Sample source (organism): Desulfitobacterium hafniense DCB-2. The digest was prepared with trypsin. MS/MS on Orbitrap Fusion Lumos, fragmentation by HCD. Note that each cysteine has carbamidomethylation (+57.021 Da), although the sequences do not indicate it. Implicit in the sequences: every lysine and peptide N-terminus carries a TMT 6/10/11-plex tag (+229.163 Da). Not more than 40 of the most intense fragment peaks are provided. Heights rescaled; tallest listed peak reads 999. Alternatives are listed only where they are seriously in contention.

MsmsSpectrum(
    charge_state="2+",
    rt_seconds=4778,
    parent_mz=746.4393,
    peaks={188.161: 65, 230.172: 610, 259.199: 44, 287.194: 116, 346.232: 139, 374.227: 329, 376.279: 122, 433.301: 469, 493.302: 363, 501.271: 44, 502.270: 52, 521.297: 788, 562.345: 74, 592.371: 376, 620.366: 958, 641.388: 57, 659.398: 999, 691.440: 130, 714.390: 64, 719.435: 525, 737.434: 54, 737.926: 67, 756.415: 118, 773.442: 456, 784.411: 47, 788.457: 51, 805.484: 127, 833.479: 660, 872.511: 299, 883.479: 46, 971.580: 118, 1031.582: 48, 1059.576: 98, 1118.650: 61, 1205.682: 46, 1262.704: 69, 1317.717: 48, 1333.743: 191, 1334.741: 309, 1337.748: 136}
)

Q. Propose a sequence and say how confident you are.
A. GSFVVNPEGK - very high, 99%

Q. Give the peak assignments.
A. 659.398 is y4 | 620.366 is b4 | 521.297 is b3 | 833.479 is b6 | 230.172 is cleaved tag | 719.435 is b5 | 433.301 is y2 | 773.442 is y5 | 592.371 is a4 | 493.302 is a3 | 374.227 is b2 | 872.511 is y6 | 346.232 is a2 | 691.440 is a5 | 805.484 is a6 | 376.279 is y1 | 756.415 is y5-NH3 | 971.580 is y7 | 287.194 is b1 | 1059.576 is b8 | 562.345 is y3 | 737.926 is prec-NH3++ | 1118.650 is y8 | 641.388 is y4-H2O | 737.434 is prec-H2O++ | 1031.582 is a8 | 1205.682 is y9 | 259.199 is a1

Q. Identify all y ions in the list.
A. y1, y2, y3, y4, y5, y6, y7, y8 and y9.